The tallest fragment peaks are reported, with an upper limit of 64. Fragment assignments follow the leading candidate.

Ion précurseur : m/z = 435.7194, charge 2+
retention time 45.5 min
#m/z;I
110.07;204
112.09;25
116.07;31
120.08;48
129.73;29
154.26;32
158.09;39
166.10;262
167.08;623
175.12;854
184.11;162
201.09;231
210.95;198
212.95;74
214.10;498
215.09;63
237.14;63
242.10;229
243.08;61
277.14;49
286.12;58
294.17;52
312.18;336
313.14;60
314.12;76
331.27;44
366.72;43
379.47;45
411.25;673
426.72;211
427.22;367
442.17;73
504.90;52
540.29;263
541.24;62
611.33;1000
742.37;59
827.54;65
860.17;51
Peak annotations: y1 = 175.12, y2 = 312.18, y3 = 411.25, y4 = 540.29, y5 = 611.33, y6 = 742.37, y1-NH3 = 158.09, y2-H2O = 294.17, b2-H2O = 242.10, b2-NH3 = 243.08, b3-H2O = 313.14, b3-NH3 = 314.12, b4-H2O = 442.17, b5-H2O = 541.24, precursor-H2O++ = 426.72, int(AE) = 201.09, int(VH) = 237.14, immonium H = 110.07, immonium R-NH3 = 112.09
Interpretation: QMAEVHR
Match confidence: high, 99%
Formula: C35H59N13O11S
Calculated monoisotopic mass: 869.4178 Da
Intensity explained: 62%
Protein: BAR/IMD domain-containing adapter protein 2 (BAIAP2, Q9UQB8)
Order taken from the database: none

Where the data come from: Species of origin: Homo sapiens. Dissociation method: HCD.